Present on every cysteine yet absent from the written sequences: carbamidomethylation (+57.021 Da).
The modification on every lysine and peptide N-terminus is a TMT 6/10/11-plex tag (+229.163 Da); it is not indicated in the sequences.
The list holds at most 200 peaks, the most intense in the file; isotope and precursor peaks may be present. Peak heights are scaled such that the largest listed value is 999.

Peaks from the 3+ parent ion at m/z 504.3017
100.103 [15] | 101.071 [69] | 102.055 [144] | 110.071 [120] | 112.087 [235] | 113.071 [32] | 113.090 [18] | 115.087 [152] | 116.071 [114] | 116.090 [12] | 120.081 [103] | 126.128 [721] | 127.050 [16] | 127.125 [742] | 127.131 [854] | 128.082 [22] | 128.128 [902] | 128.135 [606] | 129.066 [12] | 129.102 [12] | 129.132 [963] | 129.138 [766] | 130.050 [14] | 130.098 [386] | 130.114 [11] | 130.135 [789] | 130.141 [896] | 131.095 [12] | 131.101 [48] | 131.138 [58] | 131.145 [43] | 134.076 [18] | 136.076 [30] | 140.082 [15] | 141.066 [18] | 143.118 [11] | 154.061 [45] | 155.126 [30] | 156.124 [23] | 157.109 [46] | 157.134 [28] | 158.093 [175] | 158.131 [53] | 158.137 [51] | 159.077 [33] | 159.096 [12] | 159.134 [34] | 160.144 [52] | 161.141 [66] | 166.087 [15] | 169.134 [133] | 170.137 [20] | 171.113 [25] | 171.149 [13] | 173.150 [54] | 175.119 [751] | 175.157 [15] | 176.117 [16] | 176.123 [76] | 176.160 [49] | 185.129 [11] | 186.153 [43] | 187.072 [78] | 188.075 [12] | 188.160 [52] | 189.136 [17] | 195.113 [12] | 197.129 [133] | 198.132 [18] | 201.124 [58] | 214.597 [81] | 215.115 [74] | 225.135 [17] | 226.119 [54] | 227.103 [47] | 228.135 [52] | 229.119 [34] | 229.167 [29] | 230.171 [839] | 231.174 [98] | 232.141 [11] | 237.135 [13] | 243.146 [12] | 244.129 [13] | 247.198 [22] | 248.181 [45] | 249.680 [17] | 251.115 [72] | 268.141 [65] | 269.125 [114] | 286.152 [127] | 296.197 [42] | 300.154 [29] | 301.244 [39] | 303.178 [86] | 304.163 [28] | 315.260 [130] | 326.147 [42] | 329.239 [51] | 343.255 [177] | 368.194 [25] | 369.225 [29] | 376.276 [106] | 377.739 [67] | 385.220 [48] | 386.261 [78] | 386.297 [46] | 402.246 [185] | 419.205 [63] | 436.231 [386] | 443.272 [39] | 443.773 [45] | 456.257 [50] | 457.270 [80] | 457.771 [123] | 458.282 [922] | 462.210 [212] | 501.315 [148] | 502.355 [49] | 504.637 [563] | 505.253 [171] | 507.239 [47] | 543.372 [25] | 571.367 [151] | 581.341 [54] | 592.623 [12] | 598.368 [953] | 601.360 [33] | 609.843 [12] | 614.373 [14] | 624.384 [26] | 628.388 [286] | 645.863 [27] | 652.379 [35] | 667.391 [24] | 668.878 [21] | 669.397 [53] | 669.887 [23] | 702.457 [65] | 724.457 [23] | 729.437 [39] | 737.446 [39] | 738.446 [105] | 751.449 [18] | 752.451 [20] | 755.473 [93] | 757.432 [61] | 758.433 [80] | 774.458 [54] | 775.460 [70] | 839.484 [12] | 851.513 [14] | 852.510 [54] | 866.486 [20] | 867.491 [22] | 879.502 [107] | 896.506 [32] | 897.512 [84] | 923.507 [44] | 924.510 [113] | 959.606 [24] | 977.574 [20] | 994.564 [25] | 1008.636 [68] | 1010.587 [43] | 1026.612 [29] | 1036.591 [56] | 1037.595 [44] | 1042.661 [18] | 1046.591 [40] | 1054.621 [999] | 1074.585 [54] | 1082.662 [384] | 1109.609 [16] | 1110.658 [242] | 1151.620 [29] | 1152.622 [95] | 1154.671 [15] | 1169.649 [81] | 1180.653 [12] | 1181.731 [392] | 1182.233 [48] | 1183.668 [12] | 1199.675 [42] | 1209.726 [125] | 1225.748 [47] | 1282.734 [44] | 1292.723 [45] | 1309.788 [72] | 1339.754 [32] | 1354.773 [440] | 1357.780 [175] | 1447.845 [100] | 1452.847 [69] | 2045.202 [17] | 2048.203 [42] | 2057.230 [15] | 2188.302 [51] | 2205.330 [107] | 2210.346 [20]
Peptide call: IDLGERPVVQR [99%]
Explained intensity: 57% | Bonds covered: 10 of 10 | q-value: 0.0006 | Protein match: TBC1 domain family member 15 (TBC1D15, Q8TC07) | Protein positions: 303-313 | Species: Homo sapiens | Order not fixed by the main ion series: none
Fragment assignments:
| m/z | ion |
|---|---|
| 175.12 | y1 |
| 303.18 | y2 |
| 402.25 | y3 |
| 501.32 | y4 |
| 598.37 | y5 |
| 377.74 | y6^2 |
| 343.26 | b1 |
| 458.28 | b2 |
| 571.37 | b3 |
| 628.39 | b4 |
| 757.43 | b5 |
| 457.27 | b6^2 |
| 1010.59 | b7 |
| 157.11 | y1-18 |
| 158.09 | y1-17 |
| 286.15 | y2-17 |
| 385.22 | y3-17 |
| 581.34 | y5-17 |
| 737.45 | y6-17 |
| 369.23 | y6-17^2 |
| 866.49 | y7-17 |
| 923.51 | y8-17 |
| 1036.59 | y9-17 |
| 1151.62 | y10-17 |
| 896.51 | b6-17 |
| 315.26 | a1 |
| 543.37 | a3 |
| 729.44 | a5 |
| 296.20 | int(PVV) |
| 300.15 | int(LGE) |
| 456.26 | int(LGER) |
| 101.07 | Q immonium |
| 102.06 | E immonium |
| 112.09 | R-17 immonium |
| 230.17 | intact tag |
| 126.13 | reporter |
| 127.13 | reporter |
| 127.13 | reporter |
| 128.13 | reporter |
| 128.14 | reporter |
| 129.13 | reporter |
| 129.14 | reporter |
| 130.14 | reporter |
| 130.14 | reporter |
| 131.14 | reporter |
| 131.15 | reporter |
| 113.09 | R-17 immonium+i |
| 176.12 | y1+i |
| 231.17 | intact tag+i |
| 867.49 | y7-17+i |
| 1037.60 | y9-17+i |

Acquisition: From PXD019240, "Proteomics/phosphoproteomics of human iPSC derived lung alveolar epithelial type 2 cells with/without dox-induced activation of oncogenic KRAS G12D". Derived from Homo sapiens. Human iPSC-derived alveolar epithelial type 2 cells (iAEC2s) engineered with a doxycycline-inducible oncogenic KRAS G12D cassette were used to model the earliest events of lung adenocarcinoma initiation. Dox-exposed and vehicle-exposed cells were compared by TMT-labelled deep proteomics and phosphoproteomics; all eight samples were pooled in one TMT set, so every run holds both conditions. The enzyme used for digestion was trypsin. Mass spectrometer used: Q Exactive HF-X. The peak lists were processed by MaxQuant, which moves fragments of known charge to their 1+ m/z.